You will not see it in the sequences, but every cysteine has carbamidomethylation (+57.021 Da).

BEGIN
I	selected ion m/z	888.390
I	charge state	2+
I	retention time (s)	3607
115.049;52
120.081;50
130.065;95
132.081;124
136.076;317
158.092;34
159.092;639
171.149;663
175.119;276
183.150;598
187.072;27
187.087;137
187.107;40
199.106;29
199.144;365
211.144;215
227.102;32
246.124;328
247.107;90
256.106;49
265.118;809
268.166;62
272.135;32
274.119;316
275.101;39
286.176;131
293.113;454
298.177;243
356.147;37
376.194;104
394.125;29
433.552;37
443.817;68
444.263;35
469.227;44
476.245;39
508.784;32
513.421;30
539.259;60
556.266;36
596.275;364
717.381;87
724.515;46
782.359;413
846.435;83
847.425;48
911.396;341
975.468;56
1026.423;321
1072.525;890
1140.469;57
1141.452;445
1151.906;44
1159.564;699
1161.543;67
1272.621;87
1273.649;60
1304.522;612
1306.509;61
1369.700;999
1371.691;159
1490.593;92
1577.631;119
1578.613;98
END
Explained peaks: 175.119 y1, 376.194 y3, 539.259 y4, 596.275 y5, 782.359 y6, 911.396 y7, 1026.423 y8, 1141.452 y9, 1304.522 y10, 1490.593 y11, 1577.631 y12, 199.144 b2, 286.176 b3, 158.092 y1-NH3, 272.135 y2-NH3, 268.166 b3-H2O, 171.149 a2, 187.107 VS internal, 246.124 SW-CO internal, 256.106 SW-H2O internal, 274.119 SW internal, 394.125 YDN(+0.98) internal, 136.076 Y immonium, 159.092 W immonium
Best candidate: VVSWYDN(+0.98)EWGYSNR, confident
Molecular formula: C81H106N20O26; Monoisotopic mass: 1774.7587 Da; Cleavages seen: 11 of 13; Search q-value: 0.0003; Residues whose order the peaks leave open: S12-N13

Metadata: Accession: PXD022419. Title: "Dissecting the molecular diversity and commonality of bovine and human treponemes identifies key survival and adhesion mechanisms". Sample details: material: cell pellet. Digestion protease: trypsin. MS instrument: Q Exactive.